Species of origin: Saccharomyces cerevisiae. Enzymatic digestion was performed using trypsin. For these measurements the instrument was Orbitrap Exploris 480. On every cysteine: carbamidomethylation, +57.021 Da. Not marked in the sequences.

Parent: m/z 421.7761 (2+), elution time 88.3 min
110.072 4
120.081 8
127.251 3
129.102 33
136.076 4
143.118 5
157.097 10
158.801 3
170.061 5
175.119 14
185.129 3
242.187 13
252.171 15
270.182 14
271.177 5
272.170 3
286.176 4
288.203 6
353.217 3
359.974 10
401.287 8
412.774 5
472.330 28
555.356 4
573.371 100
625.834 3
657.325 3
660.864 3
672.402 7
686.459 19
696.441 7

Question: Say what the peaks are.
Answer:
m/z 175.12: y1
m/z 242.19: b2
m/z 271.18: y2-17
m/z 288.20: y2
m/z 353.22: b3-18
m/z 401.29: y3
m/z 412.77: precursor-18^2
m/z 472.33: y4
m/z 555.36: b5
m/z 696.44: y6-18

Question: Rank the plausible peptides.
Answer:
* KIEALIR (prob. 0.99)

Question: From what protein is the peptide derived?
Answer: Prospore formation at selected spindle poles protein 1 (PFS1, P38872), residues 217 to 223.

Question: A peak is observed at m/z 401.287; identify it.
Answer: Ion y3 is the peak at m/z 401.287: the last 3 residues (LIR), charge 1+.